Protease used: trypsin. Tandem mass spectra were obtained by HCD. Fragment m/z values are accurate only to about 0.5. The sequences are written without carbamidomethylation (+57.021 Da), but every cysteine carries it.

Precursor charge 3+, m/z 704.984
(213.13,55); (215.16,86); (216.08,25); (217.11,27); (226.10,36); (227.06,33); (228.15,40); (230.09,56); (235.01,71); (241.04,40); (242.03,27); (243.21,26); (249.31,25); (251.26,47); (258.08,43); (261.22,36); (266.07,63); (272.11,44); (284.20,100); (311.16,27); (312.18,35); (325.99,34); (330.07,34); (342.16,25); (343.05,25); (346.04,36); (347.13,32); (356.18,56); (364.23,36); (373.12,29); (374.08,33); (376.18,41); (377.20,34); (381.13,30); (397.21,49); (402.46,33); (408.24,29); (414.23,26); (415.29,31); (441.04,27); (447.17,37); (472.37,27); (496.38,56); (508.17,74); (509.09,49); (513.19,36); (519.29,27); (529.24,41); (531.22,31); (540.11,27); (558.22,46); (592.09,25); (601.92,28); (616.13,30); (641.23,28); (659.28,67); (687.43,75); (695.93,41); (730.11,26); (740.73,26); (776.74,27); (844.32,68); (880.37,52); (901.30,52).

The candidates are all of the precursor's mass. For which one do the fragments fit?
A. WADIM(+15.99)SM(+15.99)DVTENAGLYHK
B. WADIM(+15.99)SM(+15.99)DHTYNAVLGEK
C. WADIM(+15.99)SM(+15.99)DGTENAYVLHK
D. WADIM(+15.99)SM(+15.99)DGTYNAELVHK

C, that is, WADIM(+15.99)SM(+15.99)DGTENAYVLHK. Series b and y, matched ions: 5 for A, 6 for B, 10 for C and 6 for D.

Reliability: 99%
What each peak is: 284.20 y2+, 397.21 y3+, 496.38 y4+, 659.28 y5+, 844.32 y7+, 740.73 y13++, 258.08 b2+, 373.12 b3+, 230.09 a2+